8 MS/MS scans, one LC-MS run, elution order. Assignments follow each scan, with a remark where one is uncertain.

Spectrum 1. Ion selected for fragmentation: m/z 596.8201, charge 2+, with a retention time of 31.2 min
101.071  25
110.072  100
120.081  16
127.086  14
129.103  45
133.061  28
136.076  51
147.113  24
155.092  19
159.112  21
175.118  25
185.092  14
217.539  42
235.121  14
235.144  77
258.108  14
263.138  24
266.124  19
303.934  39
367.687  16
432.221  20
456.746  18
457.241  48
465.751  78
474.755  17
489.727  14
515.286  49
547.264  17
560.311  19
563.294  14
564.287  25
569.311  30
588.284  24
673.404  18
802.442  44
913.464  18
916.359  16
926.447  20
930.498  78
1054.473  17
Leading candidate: YVQELKQER
Assignment confidence: secure
Formula: C52H85N15O17 | Calculated mass: 1191.6248 Da | Mass error: +0.7 ppm | Share of listed intensity explained: 50% | From protein: Formin-binding protein 1 (Fnbp1, Q80TY0) | Taxon: Mus musculus | Residues whose order the peaks leave open: Q7-E8
Identified fragments:
| m/z | ion |
|---|---|
| 101.07 | imm(Q) |
| 136.08 | imm(Y) |
| 175.12 | y1 |
| 235.14 | a2 |
| 258.11 | int. QE |
| 263.14 | b2 |
| 432.22 | y3 |
| 456.75 | y7-18(2+) |
| 457.24 | y7-17(2+) |
| 465.75 | y7(2+) |
| 515.29 | y8(2+) |
| 560.31 | y4 |
| 673.40 | y5 |
| 802.44 | y6 |
| 913.46 | y7-17 |
| 930.50 | y7 |

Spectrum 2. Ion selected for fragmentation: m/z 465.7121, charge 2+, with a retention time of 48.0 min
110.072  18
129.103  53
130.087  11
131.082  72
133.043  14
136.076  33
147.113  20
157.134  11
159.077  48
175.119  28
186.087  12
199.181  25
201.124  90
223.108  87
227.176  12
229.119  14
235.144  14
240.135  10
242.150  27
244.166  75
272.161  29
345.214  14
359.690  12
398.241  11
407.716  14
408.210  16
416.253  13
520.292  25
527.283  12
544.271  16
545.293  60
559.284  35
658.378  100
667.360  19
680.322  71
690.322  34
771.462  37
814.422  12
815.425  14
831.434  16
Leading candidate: SYC(+57.02)TMIR
Assignment confidence: probable
Formula: C38H63N11O12S2 | Calculated mass: 929.4099 Da | Mass error: -0.3 ppm | Share of listed intensity explained: 21% | From protein: Small ribosomal subunit protein mS39 (Ptcd3, Q14C51) | Taxon: Mus musculus | Residues whose order the peaks leave open: S1-Y2, T4-I6
Identified fragments:
| m/z | ion |
|---|---|
| 133.04 | imm(C(cam)) |
| 136.08 | imm(Y) |
| 175.12 | y1 |
| 223.11 | a2 |
| 520.29 | y4 |
| 680.32 | y5 |

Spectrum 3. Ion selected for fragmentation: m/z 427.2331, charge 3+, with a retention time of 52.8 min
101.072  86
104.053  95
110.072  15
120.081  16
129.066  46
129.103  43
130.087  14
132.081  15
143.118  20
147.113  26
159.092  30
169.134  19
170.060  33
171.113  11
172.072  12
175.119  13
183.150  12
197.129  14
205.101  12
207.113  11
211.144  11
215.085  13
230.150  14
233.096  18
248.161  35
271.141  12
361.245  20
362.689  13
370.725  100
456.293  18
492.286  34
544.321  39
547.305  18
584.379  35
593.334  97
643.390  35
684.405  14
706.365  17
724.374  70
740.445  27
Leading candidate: WPDLHKNELK
Assignment confidence: uncertain
Identified fragments:
| m/z | ion |
|---|---|
| 110.07 | imm(H) |
| 129.10 | y1-18 |
| 130.09 | y1-17 |
| 147.11 | y1 |
| 159.09 | imm(W) |
| 547.31 | y9(2+) |
Probable second peptide in the scan: GAMTMLTK [z=2] - b2 129.07, y2 248.16, y3 361.25, y4 492.29, y5 593.33, y6 724.37

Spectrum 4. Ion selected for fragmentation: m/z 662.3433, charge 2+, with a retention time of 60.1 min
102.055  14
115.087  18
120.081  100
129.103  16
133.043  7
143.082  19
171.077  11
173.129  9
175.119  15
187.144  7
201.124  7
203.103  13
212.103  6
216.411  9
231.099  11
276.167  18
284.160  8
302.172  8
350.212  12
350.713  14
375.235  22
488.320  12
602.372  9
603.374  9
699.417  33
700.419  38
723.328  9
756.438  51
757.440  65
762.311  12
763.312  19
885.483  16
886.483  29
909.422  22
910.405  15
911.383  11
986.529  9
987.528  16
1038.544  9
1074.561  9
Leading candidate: SLTISVDSASTSR
Assignment confidence: probable
Formula: C53H94N16O23 | Calculated mass: 1322.6678 Da | Mass error: +3.2 ppm | Share of listed intensity explained: 11% | From protein: Unconventional myosin-VIIb (Myo7b, Q99MZ6) | Taxon: Mus musculus | Residues whose order the peaks leave open: S1-L2, S5-V6, D7-S12
Identified fragments:
| m/z | ion |
|---|---|
| 173.13 | a2 |
| 175.12 | y1 |
| 201.12 | b2 |
| 284.16 | b3-18 |
| 302.17 | b3 |
| 723.33 | y7 |
| 909.42 | y9 |
Probable second peptide in the scan: AADKDTC(+57.02)FSTEGPNLVTR [z=3] - b2 143.08, y2 276.17, y3 375.24, y4 488.32, y6 699.42, y7 756.44, b7 762.31, y8 885.48, y9 986.53

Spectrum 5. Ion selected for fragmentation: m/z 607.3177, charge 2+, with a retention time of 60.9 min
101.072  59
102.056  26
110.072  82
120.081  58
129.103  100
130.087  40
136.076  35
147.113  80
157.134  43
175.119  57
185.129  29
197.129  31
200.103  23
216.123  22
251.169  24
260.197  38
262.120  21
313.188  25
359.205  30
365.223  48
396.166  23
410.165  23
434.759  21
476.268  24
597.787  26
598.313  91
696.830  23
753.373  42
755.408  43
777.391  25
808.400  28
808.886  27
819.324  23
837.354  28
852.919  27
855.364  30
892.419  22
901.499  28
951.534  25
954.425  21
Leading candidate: ETDHMLQVLK
Assignment confidence: probable
Formula: C52H88N14O17S | Calculated mass: 1212.6173 Da | Mass error: +3.0 ppm | Share of listed intensity explained: 40% | From protein: Utrophin (Utrn, E9Q6R7) | Taxon: Mus musculus | Residues whose order the peaks leave open: E1-D3, H4-Q7
Identified fragments:
| m/z | ion |
|---|---|
| 101.07 | imm(Q) |
| 102.06 | a1 |
| 110.07 | imm(H) |
| 129.10 | y1-18 |
| 130.09 | y1-17 |
| 147.11 | y1 |
| 260.20 | y2 |
| 434.76 | y7(2+) |
| 598.31 | p-18(2+) |
| 837.35 | b7-18 |
| 855.36 | b7 |

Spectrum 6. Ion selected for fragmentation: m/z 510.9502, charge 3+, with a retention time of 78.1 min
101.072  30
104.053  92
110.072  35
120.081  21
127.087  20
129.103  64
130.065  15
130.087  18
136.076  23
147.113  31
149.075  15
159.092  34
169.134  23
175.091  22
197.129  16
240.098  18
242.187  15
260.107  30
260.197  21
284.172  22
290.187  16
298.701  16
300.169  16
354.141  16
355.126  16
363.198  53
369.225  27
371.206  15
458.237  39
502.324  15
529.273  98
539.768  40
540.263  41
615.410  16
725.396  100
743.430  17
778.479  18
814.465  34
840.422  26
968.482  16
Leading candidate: HC(+57.02)KVEVYLLELK
Assignment confidence: probable
Formula: C70H115N17O19S | Calculated mass: 1529.8276 Da | Mass error: +0.8 ppm | Share of listed intensity explained: 22% | From protein: Ubiquitin carboxyl-terminal hydrolase 4 (Usp4, P35123) | Taxon: Mus musculus | Residues whose order the peaks leave open: H1-K3, V4-V6, L9-E10
Identified fragments:
| m/z | ion |
|---|---|
| 110.07 | imm(H) |
| 129.10 | y1-18 |
| 130.09 | y1-17 |
| 136.08 | imm(Y) |
| 147.11 | y1 |
| 260.20 | y2 |
| 369.23 | y9(3+) |
| 502.32 | y4 |
| 615.41 | y5 |
| 778.48 | y6 |
Probable second peptide in the scan: LKLWMAAMQQDPVASSHK [z=4] - b2 242.19, y2 284.17, y3 371.21, y4 458.24, y5 529.27, y7 725.40, b6 743.43, b7 814.47, y8 840.42, y9 968.48

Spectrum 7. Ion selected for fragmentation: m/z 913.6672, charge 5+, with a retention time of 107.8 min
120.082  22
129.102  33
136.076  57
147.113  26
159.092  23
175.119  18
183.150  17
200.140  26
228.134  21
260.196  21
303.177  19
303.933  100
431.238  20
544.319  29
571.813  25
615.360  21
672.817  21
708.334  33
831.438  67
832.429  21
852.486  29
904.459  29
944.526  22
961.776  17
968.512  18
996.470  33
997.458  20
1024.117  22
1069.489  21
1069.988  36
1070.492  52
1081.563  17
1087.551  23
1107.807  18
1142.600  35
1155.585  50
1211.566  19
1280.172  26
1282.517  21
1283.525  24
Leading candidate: LAHVSEPSTC(+57.02)VYALTFETPLVC(+57.02)HPHSLLVYPTLSEALQQR
Assignment confidence: probable
Formula: C205H319N53O61S2 | Calculated mass: 4563.2930 Da | Mass error: +1.4 ppm | Share of listed intensity explained: 36% | From protein: N-acetylglucosamine-1-phosphotransferase subunit gamma (Gnptg, Q6S5C2) | Taxon: Mus musculus | Residues whose order the peaks leave open: L1-Y12, L14-Y30, P31-T32, S34-E35
Identified fragments:
| m/z | ion |
|---|---|
| 120.08 | imm(F) |
| 136.08 | imm(Y) |
| 175.12 | y1 |
| 303.18 | y2 |
| 431.24 | y3 |
| 544.32 | y4 |
| 571.81 | y10(2+) |
| 615.36 | y5 |
| 672.82 | b12(2+) |
| 708.33 | b13(2+) |
| 831.44 | y7 |
| 904.46 | b9-18 |
| 944.53 | y8 |
| 1142.60 | y10 |

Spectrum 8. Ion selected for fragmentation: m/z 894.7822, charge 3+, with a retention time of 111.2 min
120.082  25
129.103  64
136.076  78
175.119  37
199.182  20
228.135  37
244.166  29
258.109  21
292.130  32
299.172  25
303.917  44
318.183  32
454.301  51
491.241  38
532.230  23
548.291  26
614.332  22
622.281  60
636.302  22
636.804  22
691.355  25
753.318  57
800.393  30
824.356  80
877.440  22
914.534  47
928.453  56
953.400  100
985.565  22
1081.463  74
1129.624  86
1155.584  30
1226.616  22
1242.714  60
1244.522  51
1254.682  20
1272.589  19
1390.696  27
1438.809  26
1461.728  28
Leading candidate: IKLVVTQEDVELAYQEAMMNMAR
Assignment confidence: probable
Formula: C115H192N30O37S3 | Calculated mass: 2681.3227 Da | Mass error: +0.8 ppm | Share of listed intensity explained: 44% | From protein: Selenide, water dikinase 1 (Sephs1, Q8BH69) | Taxon: Mus musculus | Residues whose order the peaks leave open: I1-E11, L12-A13, N20-A22
Identified fragments:
| m/z | ion |
|---|---|
| 136.08 | imm(Y) |
| 175.12 | y1 |
| 258.11 | int. QE |
| 292.13 | int. YQ |
| 491.24 | y4 |
| 532.23 | y9-18(2+) |
| 622.28 | y5 |
| 753.32 | y6 |
| 824.36 | y7 |
| 953.40 | y8 |
| 1081.46 | y9 |
| 1244.52 | y10 |
| 1254.68 | b11 |
| 1438.81 | b13 |
Probable second peptide in the scan: LFGMVLGSAPYTVPLPK [z=2] - y2 244.17, b3 318.18, y4 454.30, b5 548.29, y8 914.53, y9 985.57, y11 1129.62, y12 1242.71

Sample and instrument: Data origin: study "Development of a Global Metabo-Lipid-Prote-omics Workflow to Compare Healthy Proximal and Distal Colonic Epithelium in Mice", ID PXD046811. Sample source (organism): Mus musculus. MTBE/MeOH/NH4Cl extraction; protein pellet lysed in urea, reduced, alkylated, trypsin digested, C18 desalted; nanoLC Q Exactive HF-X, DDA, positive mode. Sample details: genotype: wild type; health: healthy. Proteins were cut into peptides with trypsin. The instrument in this experiment was Q Exactive HF-X; ions were fragmented by HCD.